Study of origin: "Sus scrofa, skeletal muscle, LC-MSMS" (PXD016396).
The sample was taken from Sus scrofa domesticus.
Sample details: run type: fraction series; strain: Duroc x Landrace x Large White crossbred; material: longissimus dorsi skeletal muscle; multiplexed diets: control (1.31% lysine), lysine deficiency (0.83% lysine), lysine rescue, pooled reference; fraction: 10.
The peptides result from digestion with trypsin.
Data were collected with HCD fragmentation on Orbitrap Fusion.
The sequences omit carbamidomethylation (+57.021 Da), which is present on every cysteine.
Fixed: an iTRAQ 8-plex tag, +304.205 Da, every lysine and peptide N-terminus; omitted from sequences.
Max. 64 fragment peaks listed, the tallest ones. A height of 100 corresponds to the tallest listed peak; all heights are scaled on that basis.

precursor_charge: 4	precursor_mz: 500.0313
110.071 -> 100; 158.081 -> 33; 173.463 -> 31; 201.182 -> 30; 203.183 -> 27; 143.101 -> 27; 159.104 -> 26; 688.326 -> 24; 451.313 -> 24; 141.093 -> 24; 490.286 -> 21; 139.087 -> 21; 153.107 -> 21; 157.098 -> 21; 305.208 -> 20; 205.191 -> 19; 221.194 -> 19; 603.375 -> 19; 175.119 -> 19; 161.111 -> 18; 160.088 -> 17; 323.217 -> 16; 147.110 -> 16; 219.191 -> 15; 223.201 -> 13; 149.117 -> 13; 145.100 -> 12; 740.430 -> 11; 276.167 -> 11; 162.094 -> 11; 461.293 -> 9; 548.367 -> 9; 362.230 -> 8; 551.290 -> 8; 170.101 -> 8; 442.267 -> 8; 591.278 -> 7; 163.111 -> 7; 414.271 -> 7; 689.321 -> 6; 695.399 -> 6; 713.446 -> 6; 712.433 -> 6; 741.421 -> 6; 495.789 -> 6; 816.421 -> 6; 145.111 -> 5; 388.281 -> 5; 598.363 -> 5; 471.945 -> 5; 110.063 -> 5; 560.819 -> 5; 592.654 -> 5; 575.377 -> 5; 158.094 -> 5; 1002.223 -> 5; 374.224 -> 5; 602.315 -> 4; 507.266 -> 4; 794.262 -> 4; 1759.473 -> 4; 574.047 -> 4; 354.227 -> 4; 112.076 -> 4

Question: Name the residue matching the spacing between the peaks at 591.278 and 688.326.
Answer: That is a gap of 97.048, so it matches proline (P) (residue mass 97.053).

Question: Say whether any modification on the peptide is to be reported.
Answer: No, none.

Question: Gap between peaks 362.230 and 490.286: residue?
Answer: The residue mass of glutamine (Q) is 128.059, which matches the gap of 128.056.

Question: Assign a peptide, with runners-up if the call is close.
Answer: GQLHHKPGEETR (0.99)

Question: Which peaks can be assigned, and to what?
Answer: 110.071 [immonium H], 158.094 [y1-NH3], 175.119 [y1], 276.167 [y2], 362.230 [b1], 490.286 [b2], 560.819 [y7^2], 575.377 [a3], 591.278 [y5], 603.375 [b3], 688.326 [y6], 740.430 [b4]

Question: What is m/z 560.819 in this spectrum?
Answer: The signal at m/z 560.819 corresponds to y7^2, namely the last 7 residues (KPGEETR), charge 2+.